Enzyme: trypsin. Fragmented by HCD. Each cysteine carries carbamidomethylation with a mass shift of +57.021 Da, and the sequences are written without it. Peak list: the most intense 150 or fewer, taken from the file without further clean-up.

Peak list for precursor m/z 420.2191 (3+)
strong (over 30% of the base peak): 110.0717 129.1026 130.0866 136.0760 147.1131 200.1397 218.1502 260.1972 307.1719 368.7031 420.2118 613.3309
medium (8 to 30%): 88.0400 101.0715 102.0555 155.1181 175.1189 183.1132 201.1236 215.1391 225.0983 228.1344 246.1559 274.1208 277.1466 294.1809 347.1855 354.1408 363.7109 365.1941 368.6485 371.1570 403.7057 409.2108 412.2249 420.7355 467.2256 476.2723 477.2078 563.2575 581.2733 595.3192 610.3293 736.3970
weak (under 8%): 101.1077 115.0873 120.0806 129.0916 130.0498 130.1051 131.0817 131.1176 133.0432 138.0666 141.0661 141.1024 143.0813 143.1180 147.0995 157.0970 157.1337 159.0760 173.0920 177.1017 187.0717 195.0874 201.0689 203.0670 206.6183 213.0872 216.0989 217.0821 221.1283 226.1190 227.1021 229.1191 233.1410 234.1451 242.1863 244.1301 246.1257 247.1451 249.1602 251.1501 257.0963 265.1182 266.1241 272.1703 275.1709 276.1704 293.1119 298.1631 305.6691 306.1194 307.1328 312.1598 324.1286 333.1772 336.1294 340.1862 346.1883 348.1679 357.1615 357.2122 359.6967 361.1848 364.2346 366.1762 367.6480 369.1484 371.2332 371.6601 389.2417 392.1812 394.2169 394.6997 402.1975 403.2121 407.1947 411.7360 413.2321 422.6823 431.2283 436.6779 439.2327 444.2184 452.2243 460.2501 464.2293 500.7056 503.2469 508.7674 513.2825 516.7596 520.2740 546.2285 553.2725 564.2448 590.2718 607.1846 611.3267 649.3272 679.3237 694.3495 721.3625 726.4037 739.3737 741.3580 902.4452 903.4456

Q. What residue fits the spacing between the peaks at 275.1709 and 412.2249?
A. The residue matching the gap of 137.0540 is histidine (H), residue mass 137.0589.

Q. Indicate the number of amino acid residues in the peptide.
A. 11 amino acid residues.

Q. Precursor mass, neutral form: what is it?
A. (m/z − 1.00728) × 3 = 1257.635 Da.

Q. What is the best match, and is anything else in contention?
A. KDLYEPTHGAK (confidence 99%)

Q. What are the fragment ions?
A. 88.0400 [imm. D], 101.1077 [a1], 102.0555 [imm. E], 110.0717 [imm. H], 129.1026 [y1-18], 130.0866 [y1-17], 130.1051 [y1-18 iso1], 136.0760 [imm. Y], 147.1131 [y1], 200.1397 [y2-18], 201.1236 [y2-17], 206.6183 [y4(2+)], 218.1502 [y2], 226.1190 [b2-18], 227.1021 [b2-17], 244.1301 [b2], 266.1241 [internal-HGA], 275.1709 [y3], 305.6691 [y6(2+)], 340.1862 [b3-17], 357.2122 [b3], 361.1848 [y7-18(2+)], 392.1812 [internal-DLY], 394.2169 [y4-18], 412.2249 [y4], 413.2321 [y4 iso1], 503.2469 [b4-17], 513.2825 [y5], 520.2740 [b4], 610.3293 [y6], 649.3272 [b5], 721.3625 [y7-18], 739.3737 [y7], 902.4452 [y8], 903.4456 [y8 iso1]

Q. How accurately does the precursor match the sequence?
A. The error is +0.1 ppm relative to the theoretical m/z of 420.2191.

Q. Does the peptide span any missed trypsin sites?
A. 1, namely after K1.